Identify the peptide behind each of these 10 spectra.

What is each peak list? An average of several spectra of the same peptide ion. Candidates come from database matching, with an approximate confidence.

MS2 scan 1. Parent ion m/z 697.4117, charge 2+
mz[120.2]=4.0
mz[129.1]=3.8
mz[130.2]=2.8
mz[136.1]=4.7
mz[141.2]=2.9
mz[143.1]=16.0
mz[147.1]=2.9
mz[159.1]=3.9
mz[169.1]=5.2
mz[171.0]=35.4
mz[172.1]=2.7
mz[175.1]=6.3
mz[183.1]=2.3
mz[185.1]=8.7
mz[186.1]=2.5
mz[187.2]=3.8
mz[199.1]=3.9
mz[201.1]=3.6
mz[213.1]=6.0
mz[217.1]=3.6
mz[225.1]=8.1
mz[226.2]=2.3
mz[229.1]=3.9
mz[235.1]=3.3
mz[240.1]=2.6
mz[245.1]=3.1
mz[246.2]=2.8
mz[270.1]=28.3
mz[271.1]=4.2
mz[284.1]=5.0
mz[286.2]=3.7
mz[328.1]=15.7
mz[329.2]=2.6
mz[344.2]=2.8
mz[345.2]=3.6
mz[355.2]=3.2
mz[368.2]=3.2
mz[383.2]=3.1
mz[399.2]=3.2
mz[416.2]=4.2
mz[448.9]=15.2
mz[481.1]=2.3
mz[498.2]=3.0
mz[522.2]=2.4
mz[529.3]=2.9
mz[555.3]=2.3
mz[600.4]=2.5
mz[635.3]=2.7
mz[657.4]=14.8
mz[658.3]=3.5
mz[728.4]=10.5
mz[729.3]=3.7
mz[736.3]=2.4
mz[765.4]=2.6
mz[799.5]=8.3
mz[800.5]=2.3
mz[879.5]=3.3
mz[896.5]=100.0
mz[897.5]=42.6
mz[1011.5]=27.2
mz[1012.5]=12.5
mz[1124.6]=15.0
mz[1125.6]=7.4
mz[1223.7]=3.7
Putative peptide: AVVLDPAAGALAGLR [99%]
PTMs: none
Elemental formula: C62H108N18O18
Residues the ladder does not order: A1-V2, G13-L14
Fragment assignments: 175.1 [y1], 345.2 [y3], 416.2 [y4], 529.3 [y5], 600.4 [y6], 657.4 [y7], 728.4 [y8], 799.5 [y9], 896.5 [y10], 448.9 [y10²⁺], 1011.5 [y11], 1124.6 [y12], 1223.7 [y13], 171.0 [b2], 270.1 [b3], 383.2 [b4], 498.2 [b5], 328.1 [y3-NH3], 399.2 [y4-NH3], 879.5 [y10-NH3], 143.1 [a2], 355.2 [a4], 658.3 [y7 13C], 729.3 [y8 13C], 800.5 [y9 13C], 897.5 [y10 13C], 1012.5 [y11 13C], 1125.6 [y12 13C]

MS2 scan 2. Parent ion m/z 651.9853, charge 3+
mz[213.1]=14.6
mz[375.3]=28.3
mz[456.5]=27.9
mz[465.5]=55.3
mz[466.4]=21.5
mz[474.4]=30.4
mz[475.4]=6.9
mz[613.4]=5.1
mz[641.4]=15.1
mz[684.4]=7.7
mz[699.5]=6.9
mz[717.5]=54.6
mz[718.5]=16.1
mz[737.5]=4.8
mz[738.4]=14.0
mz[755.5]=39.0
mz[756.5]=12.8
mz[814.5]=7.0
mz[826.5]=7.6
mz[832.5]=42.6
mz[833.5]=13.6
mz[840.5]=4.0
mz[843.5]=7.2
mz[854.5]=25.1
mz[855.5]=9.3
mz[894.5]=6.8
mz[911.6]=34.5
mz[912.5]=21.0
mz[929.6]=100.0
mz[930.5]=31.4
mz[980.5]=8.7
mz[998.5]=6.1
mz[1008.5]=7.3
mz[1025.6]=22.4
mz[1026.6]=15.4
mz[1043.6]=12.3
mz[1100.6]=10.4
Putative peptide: AN[+0.9840]GHIFNVGNPDNEVTVR [90%] or ANGHIFN[+0.9840]VGNPDNEVTVR [10%]
Positional isomers that this scan does not fully resolve.
PTMs: deamidation on N2
Elemental formula: C83H128N26O29
Residues the ladder does not order: A1-F6, N13-E14, T16-R18
Fragment assignments (best match): 375.3 [y3], 474.4 [y4], 717.5 [y6], 832.5 [y7], 929.6 [y8], 465.5 [y8²⁺], 1043.6 [y9], 1100.6 [y10], 641.4 [b6], 755.5 [b7], 854.5 [b8], 911.6 [b9], 456.5 [b9²⁺], 1025.6 [b10], 699.5 [y6-H2O], 814.5 [y7-H2O], 737.5 [b7-H2O], 738.4 [b7-NH3], 894.5 [b9-NH3], 1008.5 [b10-NH3], 613.4 [a6], 826.5 [a8], 475.4 [y4 13C], 718.5 [y6 13C], 756.5 [b7 13C], 833.5 [y7 13C], 855.5 [b8 13C], 930.5 [y8 13C], 1026.6 [b10 13C]

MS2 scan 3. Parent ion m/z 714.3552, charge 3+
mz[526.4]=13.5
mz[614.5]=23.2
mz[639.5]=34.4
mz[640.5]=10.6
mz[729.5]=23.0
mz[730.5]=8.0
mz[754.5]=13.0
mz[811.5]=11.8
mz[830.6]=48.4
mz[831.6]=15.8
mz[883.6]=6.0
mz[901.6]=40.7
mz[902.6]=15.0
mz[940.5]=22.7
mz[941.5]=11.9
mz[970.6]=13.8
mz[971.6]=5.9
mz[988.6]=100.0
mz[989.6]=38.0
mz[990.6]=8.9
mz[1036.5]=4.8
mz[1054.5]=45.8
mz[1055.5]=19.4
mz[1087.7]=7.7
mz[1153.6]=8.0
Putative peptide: AHGPYIN[+0.9840]GENVSATDLSLGPK [95%]
PTMs: deamidation on N7
Elemental formula: C93H145N25O33
Residues the ladder does not order: A1-Y5, L16-K21
Fragment assignments: 614.5 [y6], 729.5 [y7], 830.6 [y8], 901.6 [y9], 988.6 [y10], 1087.7 [y11], 526.4 [b5], 639.5 [b6], 754.5 [b7], 811.5 [b8], 940.5 [b9], 1054.5 [b10], 1153.6 [b11], 883.6 [y9-H2O], 970.6 [y10-H2O], 1036.5 [b10-H2O], 640.5 [b6 13C], 730.5 [y7 13C], 831.6 [y8 13C], 902.6 [y9 13C], 941.5 [b9 13C], 989.6 [y10 13C], 1055.5 [b10 13C]

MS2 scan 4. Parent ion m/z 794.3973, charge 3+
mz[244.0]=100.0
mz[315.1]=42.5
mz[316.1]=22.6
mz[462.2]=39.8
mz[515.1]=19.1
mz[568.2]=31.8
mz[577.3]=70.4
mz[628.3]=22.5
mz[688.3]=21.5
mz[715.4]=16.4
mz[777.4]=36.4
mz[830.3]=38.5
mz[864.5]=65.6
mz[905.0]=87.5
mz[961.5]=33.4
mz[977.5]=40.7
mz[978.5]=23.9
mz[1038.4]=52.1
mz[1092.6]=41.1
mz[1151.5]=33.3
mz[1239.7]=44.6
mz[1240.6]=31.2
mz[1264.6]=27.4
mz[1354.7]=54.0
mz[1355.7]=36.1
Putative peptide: ADGAFIPFAHDFDISTVTTTVR [90%]
PTMs: none
Elemental formula: C108H161N27O34
Residues the ladder does not order: A1-G3, I6-H10, T16-V17, T18-R22
Fragment assignments: 577.3 [y5], 777.4 [y7], 864.5 [y8], 977.5 [y9], 1092.6 [y10], 1239.7 [y11], 1354.7 [y12], 244.0 [b3], 315.1 [b4], 462.2 [b5], 978.5 [y9 13C], 1240.6 [y11 13C], 1355.7 [y12 13C]

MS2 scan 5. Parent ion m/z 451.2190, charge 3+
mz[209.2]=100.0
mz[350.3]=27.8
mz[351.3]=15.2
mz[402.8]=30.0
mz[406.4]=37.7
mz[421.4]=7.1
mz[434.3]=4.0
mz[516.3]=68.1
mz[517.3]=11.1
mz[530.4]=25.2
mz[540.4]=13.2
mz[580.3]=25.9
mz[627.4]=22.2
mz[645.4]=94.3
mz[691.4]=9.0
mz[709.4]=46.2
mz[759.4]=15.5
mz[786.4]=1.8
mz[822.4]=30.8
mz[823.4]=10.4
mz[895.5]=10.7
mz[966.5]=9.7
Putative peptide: AHLAHLEEM[+15.9949]ER [90%]
PTMs: oxidation on M9
Elemental formula: C56H90N18O19S
Residues the ladder does not order: A1-H2, L3-H5, E8-M9, E10-R11
Fragment assignments: 580.3 [y4], 709.4 [y5], 822.4 [y6], 209.2 [b2], 530.4 [b5], 350.3 [b9³⁺], 434.3 [y3-NH3], 691.4 [y5-H2O], 402.8 [y6-H2O²⁺], 823.4 [y6 13C]

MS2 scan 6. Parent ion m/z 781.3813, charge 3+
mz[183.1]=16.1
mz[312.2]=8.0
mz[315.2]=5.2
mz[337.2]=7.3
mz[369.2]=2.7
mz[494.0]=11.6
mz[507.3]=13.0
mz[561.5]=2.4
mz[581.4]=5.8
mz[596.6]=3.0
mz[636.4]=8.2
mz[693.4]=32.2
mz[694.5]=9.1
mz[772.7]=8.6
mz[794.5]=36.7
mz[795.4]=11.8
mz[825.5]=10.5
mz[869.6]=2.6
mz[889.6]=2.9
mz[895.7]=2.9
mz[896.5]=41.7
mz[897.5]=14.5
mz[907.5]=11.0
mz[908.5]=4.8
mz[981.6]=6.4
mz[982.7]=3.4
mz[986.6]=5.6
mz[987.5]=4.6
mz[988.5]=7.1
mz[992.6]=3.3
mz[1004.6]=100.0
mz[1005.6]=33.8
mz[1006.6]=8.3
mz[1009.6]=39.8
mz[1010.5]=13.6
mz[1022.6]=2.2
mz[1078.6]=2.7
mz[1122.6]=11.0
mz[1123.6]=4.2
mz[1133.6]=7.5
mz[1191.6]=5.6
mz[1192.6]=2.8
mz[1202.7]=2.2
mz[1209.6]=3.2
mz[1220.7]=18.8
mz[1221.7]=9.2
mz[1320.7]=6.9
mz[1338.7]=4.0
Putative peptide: AQHLMEDALLSEPLTGEASSSR [99%]
PTMs: none
Elemental formula: C97H160N28O37S
Residues the ladder does not order: A1-H3, L4-M5, E6-D7, A18-R22
Fragment assignments: 507.3 [y5], 636.4 [y6], 693.4 [y7], 794.5 [y8], 907.5 [y9], 1004.6 [y10], 1133.6 [y11], 1220.7 [y12], 337.2 [b3], 581.4 [b5], 825.5 [b7], 896.5 [b8], 1009.6 [b9], 1122.6 [b10], 1209.6 [b11], 1338.7 [b12], 986.6 [y10-H2O], 1202.7 [y12-H2O], 183.1 [b2-NH3], 992.6 [b9-NH3], 1191.6 [b11-H2O], 596.6 [b11-H2O²⁺], 1320.7 [b12-H2O], 988.5 [b19-H2O²⁺], 981.6 [a9], 694.5 [y7 13C], 795.4 [y8 13C], 897.5 [b8 13C], 908.5 [y9 13C], 1005.6 [y10 13C], 1010.5 [b9 13C], 1123.6 [b10 13C], 1221.7 [y12 13C]

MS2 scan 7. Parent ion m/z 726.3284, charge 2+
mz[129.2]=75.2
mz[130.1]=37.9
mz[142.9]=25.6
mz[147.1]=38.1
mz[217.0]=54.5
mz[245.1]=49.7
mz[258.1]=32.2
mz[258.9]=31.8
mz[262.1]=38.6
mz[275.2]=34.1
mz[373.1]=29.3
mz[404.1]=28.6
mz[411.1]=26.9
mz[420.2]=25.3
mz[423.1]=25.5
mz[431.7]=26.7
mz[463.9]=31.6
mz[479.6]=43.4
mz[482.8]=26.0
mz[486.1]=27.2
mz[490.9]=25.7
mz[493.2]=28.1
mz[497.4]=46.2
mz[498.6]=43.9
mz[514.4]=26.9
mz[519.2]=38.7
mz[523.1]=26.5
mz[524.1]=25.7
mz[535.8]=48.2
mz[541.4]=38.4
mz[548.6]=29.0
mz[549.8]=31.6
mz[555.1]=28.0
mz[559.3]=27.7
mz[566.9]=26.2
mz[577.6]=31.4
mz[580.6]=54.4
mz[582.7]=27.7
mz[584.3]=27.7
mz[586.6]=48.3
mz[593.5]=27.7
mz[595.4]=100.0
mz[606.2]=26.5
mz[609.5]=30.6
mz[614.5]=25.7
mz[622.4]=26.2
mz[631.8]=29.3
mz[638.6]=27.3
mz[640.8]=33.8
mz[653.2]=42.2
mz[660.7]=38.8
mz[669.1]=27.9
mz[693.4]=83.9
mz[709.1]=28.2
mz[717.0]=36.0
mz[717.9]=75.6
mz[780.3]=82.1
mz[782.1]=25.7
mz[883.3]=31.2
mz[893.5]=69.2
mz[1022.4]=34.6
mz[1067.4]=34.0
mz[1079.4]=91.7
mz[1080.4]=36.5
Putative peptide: DEQGELSSSDEKK [99%]
PTMs: none
Elemental formula: C57H94N16O28
Residues the ladder does not order: none
Fragment assignments: 147.1 [y1], 275.2 [y2], 404.1 [y3], 519.2 [y4], 606.2 [y5], 693.4 [y6], 780.3 [y7], 893.5 [y8], 1022.4 [y9], 1079.4 [y10], 669.1 [y12²⁺], 245.1 [b2], 373.1 [b3], 559.3 [b5], 217.0 [a2], 717.0 [parent-H2O²⁺], 1080.4 [y10 13C]

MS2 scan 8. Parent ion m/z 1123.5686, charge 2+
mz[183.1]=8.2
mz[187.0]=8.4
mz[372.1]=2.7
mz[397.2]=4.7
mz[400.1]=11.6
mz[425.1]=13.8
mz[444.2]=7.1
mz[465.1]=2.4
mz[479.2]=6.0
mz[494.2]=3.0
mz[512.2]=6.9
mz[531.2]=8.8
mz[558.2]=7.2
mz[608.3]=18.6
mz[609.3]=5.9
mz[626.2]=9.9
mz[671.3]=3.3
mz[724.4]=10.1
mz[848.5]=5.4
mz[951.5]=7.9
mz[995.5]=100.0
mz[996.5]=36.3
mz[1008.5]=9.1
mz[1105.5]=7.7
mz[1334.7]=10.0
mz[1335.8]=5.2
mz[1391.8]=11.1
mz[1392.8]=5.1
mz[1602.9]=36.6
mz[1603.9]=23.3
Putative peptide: DAADASLPNGPIEPPTPLSEVR [90%]
PTMs: none
Elemental formula: C97H156N26O35
Residues the ladder does not order: D1-A2, A3-A5, P8-N9, P11-E13, P14-R22
Fragment assignments: 995.5 [y9], 1334.7 [y12], 1391.8 [y13], 1602.9 [y15], 187.0 [b2], 444.2 [b5], 531.2 [b6], 626.2 [b7-H2O], 724.4 [b8-NH3], 1105.5 [b12-NH3], 996.5 [y9 13C], 1335.8 [y12 13C], 1392.8 [y13 13C], 1603.9 [y15 13C]

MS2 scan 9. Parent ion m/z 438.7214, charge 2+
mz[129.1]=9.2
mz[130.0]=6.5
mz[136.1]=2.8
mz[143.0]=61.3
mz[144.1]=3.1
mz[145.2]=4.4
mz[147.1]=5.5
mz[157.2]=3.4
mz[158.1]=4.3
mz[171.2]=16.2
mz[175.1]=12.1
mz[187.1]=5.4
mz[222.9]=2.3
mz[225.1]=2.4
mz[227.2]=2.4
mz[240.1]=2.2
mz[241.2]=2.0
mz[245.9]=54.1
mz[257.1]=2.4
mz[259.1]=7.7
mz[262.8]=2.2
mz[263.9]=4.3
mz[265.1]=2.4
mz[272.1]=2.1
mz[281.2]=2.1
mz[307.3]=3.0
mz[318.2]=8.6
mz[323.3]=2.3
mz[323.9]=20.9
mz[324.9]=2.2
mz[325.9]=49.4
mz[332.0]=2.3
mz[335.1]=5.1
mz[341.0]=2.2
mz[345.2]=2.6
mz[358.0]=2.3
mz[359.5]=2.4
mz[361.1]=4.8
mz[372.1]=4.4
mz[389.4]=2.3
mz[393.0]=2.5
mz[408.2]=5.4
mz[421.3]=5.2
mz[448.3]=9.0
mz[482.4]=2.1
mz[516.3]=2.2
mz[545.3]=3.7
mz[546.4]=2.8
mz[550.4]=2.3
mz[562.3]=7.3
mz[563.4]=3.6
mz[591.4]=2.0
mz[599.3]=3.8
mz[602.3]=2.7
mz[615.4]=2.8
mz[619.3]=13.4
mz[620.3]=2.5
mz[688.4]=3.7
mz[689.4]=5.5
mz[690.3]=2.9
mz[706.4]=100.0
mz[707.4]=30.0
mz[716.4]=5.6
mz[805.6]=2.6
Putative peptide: AVSGNLC[+57.0215]R [99%]
PTMs: carbamidomethylation on C7
Elemental formula: C34H61N13O12S
Residues the ladder does not order: A1-V2
Fragment assignments: 175.1 [y1], 335.1 [y2], 448.3 [y3], 562.3 [y4], 619.3 [y5], 706.4 [y6], 171.2 [b2], 157.2 [y1-H2O], 158.1 [y1-NH3], 318.2 [y2-NH3], 602.3 [y5-NH3], 688.4 [y6-H2O], 689.4 [y6-NH3], 240.1 [b3-H2O], 143.0 [a2], 563.4 [y4 13C], 620.3 [y5 13C], 690.3 [y6-NH3 13C], 707.4 [y6 13C]

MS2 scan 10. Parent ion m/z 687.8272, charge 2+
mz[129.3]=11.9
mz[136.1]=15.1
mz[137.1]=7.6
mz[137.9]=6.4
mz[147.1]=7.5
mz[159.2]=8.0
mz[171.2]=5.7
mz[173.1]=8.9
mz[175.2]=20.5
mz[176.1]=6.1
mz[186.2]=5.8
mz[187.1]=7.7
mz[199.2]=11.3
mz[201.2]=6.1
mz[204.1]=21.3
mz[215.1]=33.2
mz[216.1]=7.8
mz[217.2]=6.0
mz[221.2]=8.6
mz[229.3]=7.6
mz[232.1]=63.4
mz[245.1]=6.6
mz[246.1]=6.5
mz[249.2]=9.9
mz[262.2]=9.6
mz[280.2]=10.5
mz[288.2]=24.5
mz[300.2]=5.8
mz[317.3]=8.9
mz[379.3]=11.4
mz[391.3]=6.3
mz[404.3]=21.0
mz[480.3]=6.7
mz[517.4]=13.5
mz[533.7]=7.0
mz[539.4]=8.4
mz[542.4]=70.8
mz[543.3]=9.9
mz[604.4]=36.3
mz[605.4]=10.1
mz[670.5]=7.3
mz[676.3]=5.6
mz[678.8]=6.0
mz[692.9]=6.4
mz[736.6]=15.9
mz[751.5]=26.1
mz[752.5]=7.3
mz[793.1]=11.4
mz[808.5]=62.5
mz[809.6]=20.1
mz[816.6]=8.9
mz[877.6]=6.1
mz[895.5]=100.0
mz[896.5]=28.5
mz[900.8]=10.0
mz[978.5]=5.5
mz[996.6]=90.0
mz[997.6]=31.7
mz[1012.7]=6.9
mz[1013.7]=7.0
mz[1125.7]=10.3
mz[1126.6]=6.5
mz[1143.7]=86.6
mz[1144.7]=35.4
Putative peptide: AC[+57.0215]FTSGFSISAAR [99%]
PTMs: carbamidomethylation on C2
Elemental formula: C59H91N17O19S
Residues the ladder does not order: A1-C2
Fragment assignments: 175.2 [y1], 317.3 [y3], 404.3 [y4], 517.4 [y5], 604.4 [y6], 751.5 [y7], 808.5 [y8], 895.5 [y9], 996.6 [y10], 1143.7 [y11], 232.1 [b2], 379.3 [b3], 480.3 [b4], 229.3 [y2-NH3], 300.2 [y3-NH3], 877.6 [y9-H2O], 978.5 [y10-H2O], 1125.7 [y11-H2O], 204.1 [a2], 605.4 [y6 13C], 752.5 [y7 13C], 809.6 [y8 13C], 896.5 [y9 13C], 997.6 [y10 13C], 1144.7 [y11 13C]

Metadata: Organism: Zea mays. Fragmentation was carried out by HCD. Fragment m/z values are accurate only to about 0.5.